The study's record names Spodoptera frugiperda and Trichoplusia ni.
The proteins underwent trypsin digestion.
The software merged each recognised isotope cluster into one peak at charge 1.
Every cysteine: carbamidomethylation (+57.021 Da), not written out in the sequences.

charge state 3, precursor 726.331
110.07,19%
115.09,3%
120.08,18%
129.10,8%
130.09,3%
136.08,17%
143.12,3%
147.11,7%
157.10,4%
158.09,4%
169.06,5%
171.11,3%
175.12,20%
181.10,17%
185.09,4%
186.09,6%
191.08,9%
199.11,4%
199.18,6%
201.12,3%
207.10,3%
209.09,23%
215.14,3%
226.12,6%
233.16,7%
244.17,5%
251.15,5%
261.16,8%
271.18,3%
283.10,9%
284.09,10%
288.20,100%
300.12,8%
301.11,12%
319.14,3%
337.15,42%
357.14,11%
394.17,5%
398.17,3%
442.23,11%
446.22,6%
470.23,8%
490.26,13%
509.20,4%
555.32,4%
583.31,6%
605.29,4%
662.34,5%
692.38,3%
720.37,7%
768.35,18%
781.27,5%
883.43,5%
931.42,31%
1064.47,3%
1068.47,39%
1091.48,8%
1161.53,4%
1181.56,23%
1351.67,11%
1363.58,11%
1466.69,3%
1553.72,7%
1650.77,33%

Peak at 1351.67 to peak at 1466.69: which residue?
They sit 115.02 apart, and that matches aspartate (D) (residue mass 115.03).

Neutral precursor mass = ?
2175.971 Da, found by subtracting 1.00728 from the m/z and multiplying the difference by 3.

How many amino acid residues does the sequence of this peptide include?
19 residues long.

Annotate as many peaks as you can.
175.12 y1; 288.20 y2; 490.26 y4; 605.29 y5; 768.35 y6; 931.42 y7; 1068.47 y8; 1181.56 y9; 1351.67 y11; 1466.69 y12; 1553.72 y13; 1650.77 y14; 158.09 y1-NH3; 271.18 y2-NH3; 209.09 b2-H2O; 337.15 b3-H2O; 394.17 b4-H2O; 509.20 b5-H2O; 199.11 a2; 143.12 int. GI-CO; 157.10 int. PS-CO; 171.11 int. GI; 185.09 int. PS; 186.09 int. QG; 226.12 int. PQ; 251.15 int. LH; 300.12 int. DPS; 301.11 int. QGD; 357.14 int. GDPS; 398.17 int. PQGD; 470.23 int. PSDGI; 583.31 int. PSDGIL; 110.07 Imm-H; 136.08 Imm-Y

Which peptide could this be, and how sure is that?
EPQGDPSDGILHYYDSDIR (very strong)

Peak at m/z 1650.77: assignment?
m/z 1650.77 is labelled y14, which refers to the last 14 residues (PSDGILHYYDSDIR), charge 1+.

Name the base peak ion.
You are looking at y2 at m/z 288.20, which corresponds to the last 2 residues (IR), charge 1+.